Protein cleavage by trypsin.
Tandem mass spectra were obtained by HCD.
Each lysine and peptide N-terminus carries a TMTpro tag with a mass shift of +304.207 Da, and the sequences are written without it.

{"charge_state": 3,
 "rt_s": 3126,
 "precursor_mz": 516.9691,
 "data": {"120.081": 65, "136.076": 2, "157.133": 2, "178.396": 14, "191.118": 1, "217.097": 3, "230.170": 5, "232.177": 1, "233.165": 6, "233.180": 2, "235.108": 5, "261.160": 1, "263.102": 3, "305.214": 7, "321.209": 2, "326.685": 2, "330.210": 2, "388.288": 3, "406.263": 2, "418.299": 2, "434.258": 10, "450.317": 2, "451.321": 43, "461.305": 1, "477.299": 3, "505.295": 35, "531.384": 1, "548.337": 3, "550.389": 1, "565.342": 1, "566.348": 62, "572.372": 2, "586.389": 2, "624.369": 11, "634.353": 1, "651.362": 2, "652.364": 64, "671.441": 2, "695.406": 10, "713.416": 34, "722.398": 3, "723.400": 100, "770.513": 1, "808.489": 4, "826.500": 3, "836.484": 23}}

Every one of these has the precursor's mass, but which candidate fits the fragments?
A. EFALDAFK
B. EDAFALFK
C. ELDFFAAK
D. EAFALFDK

D (EAFALFDK). A count of matched b and y ions gives 3 for A, 2 for B, 2 for C and 9 for D.

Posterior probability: 0.99
Ion assignments: 120.081 imm(F), 233.165 internal LF-CO, 235.108 internal FD-CO, 261.160 internal LF, 263.102 internal FD, 305.214 tag ion, 406.263 a(1), 434.258 b(1), 451.321 y(1), 477.299 a(2), 505.295 b(2), 548.337 y(2)-H2O, 566.348 y(2), 624.369 a(3), 634.353 b(3)-H2O, 652.364 b(3), 695.406 y(3)-H2O, 713.416 y(3), 723.400 b(4), 808.489 y(4)-H2O, 826.500 y(4), 836.484 b(5)